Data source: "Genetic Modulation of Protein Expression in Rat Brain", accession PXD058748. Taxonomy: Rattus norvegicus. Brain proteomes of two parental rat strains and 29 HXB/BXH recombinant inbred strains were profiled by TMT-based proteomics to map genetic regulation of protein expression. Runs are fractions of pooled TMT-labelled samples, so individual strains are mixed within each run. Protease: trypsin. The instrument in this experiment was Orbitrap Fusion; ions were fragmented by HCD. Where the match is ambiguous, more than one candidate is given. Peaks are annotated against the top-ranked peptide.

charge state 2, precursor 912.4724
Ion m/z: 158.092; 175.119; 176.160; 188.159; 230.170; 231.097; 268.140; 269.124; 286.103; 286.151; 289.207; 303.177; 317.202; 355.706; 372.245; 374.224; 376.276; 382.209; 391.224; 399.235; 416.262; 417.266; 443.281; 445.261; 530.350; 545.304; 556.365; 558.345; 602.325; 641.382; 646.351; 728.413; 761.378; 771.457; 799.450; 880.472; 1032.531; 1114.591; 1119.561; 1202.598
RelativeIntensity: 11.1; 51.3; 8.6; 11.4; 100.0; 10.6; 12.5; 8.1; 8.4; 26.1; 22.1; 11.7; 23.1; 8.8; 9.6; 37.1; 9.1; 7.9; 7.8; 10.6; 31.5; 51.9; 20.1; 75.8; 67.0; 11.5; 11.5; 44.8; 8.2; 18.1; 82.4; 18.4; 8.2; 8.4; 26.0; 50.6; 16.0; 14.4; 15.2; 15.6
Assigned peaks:
230.17 cleaved tag
646.35 y5
445.26 b3
530.35 a4
417.27 a3
175.12 y1
880.47 precursor-64(2+)
558.35 b4
374.22 b2
416.26 y3
286.15 y2-17
799.45 b7-64
317.20 b1
289.21 a1
728.41 b6-64
641.38 b5-64
1032.53 y9
1202.60 y11-64
1119.56 y10
1114.59 b10-64
303.18 y2
545.30 y4
158.09 y1-17
399.24 y3-17
231.10 internal TE
761.38 y6
Interpretation: (tmt)-SGAIM(ox)SALSDTEIQR
P(correct): 99%
Chemical formula: C72[13C]4H131N20[15N]O28S; Calculated monoisotopic mass: 1822.9298 Da; Explained intensity: 86%; Backbone bonds with an ion: 12 of 14